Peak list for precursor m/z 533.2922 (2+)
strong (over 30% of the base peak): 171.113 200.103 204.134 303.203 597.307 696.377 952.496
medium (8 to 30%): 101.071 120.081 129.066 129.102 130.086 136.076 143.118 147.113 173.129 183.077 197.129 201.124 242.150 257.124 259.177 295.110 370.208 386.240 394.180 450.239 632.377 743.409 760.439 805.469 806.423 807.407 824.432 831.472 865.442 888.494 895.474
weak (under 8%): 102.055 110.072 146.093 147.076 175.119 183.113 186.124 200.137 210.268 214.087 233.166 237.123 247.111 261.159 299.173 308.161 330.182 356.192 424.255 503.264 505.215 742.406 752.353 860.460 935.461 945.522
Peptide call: LGAQVFM[+15.9949]VGK
Posterior probability: 99%
Mods: oxidation on M7
Molecular formula: C48H80N12O13S
Matched intensity: 77%
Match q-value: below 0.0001
Organism: Bacillus subtilis
Measured neutral mass: 1064.570 Da
Stretches of unproven order: none
Peak labels: 101.071 (immonium Q); 120.081 (immonium F); 129.066 (int(GA)); 129.102 (y1-18); 130.086 (y1-17); 143.118 (a2); 147.113 (y1); 171.113 (b2); 186.124 (y2-18); 200.103 (int(AQ)); 204.134 (y2); 242.150 (b3); 247.111 (int(M[+15.9949]V)); 257.124 (int(GAQ)); 295.110 (int(FM[+15.9949])); 299.173 (int(AQV)); 303.203 (y3); 356.192 (int(GAQV)); 370.208 (b4); 386.240 (y4-64); 394.180 (int(VFM[+15.9949])); 450.239 (y4); 597.307 (y5); 632.377 (y6-64); 696.377 (y6); 760.439 (y7-64); 807.407 (y7-17); 824.432 (y7); 831.472 (y8-64); 888.494 (y9-64); 895.474 (y8); 935.461 (y9-17); 952.496 (y9)

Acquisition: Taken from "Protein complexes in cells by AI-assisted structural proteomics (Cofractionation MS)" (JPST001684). Sample from Bacillus subtilis subsp. subtilis str. 168. Conditions of this sample: strain: 168. Protease for the digest: trypsin. Data acquired on Q Exactive.